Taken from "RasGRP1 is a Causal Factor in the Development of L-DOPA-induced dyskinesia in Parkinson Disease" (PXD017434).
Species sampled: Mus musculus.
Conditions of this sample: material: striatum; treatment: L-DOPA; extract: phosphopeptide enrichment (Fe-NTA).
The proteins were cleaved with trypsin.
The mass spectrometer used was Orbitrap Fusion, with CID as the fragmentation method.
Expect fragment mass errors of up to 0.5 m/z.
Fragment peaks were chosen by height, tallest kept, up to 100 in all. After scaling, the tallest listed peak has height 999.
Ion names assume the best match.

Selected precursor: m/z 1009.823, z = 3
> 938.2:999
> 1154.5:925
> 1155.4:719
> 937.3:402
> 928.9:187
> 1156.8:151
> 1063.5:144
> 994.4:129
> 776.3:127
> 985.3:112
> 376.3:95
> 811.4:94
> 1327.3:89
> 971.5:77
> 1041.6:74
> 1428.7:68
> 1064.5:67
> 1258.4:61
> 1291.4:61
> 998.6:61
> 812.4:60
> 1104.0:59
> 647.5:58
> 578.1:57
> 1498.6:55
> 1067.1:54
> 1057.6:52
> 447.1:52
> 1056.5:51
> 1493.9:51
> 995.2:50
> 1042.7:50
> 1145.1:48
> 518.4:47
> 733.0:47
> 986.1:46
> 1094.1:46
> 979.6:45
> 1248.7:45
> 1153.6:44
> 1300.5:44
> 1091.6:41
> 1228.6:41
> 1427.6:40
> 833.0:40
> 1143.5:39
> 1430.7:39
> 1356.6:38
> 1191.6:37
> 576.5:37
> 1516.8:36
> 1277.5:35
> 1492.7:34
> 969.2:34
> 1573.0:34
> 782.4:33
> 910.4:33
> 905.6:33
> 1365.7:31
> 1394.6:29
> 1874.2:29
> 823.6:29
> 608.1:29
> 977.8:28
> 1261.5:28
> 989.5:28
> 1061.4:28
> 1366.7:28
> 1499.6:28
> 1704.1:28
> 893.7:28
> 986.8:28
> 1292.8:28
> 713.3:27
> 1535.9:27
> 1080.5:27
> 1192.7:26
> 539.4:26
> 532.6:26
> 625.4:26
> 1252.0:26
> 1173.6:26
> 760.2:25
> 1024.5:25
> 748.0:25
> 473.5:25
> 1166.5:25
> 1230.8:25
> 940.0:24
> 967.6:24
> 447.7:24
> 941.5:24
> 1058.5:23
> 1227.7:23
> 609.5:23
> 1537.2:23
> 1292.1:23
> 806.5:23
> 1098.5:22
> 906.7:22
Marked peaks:
376.3	y1 +K(+229.16)
518.4	y3 +AA
647.5	y4 +E
776.3	y5 +E
905.6	y6 +E
1063.5	y8 +GT
1191.6	y9 +Q
1248.7	y10 +G
733.0	y12(2+) +ES
937.3	y16(2+)
994.4	y17(2+) +I
811.4	b5
1154.5	b8 +TEI
1492.7	b11 +PLQ
1173.6	y9-18
985.3	y17-18(2+)
539.4	b3-18
713.3	b5-98
1056.5	b8-98
1153.6	b9-98
928.9	y16-18(2+) or y16-17(2+)
812.4	b5 isotope
906.7	y6 isotope
1064.5	y8 isotope
1155.4	b8 isotope
Suggested sequence: (+229.16)-QAQSS(+79.97)TEIPLQAESGQGTEEEAAK(+229.16)
Match probability: 0.55
Alternative assignments: (+229.16)-QAQS(+79.97)STEIPLQAESGQGTEEEAAK(+229.16), 0.30; (+229.16)-QAQSST(+79.97)EIPLQAESGQGTEEEAAK(+229.16), 0.10
The peaks do not settle the modification site.
Source protein: A-kinase anchor protein 12 (Akap12, Q9WTQ5) | Measured neutral mass: 3026.447 Da